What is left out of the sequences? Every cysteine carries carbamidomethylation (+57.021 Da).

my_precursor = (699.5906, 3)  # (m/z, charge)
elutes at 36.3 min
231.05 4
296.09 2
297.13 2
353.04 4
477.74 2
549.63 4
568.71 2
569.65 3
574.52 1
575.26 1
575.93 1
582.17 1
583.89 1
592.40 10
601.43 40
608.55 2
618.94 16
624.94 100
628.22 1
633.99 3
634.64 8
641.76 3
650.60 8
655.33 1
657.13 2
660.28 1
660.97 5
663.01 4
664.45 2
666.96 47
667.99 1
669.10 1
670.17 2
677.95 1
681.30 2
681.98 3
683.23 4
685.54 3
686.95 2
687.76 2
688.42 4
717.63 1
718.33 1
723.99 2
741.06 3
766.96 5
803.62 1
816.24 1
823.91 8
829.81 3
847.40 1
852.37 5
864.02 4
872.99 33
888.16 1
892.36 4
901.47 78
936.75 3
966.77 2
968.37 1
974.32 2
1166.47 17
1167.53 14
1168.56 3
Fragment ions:
688.42	y6
618.94	y10^2
683.23	y11^2
766.96	y12^2
872.99	y14^2
901.47	y15^2
601.43	y15^3
936.75	y16^2
624.94	y16^3
296.09	b3
353.04	b4
569.65	y10-H3PO4^2
823.91	y14-H3PO4^2
852.37	y15-H3PO4^2
892.36	y15-H2O^2
666.96	parent-H3PO4^3
Top candidate: [Gln->pyro-Glu]-QIAGPDS[Phospho]ES[Phospho]DHEPPSEMK
How sure: 75%
Alternatives: [Gln->pyro-Glu]-QIAGPDS[Phospho]ESDHEPPS[Phospho]EMK, probability 20%
The site of the modification is ambiguous.
Protein: Non-SMC condensin I complex, subunit G (Ncapg, E9PWG6)
Organism: Mus musculus

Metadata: Sample: Mus musculus. Conditions of this sample: run type: fraction series; material: testis; extract: phosphopeptides, SCX-IMAC enrichment; fraction: 5. Proteins were digested with trypsin. Mass spectrometer LTQ Orbitrap, fragmentation CID. Expect fragment mass errors of up to 0.5 m/z.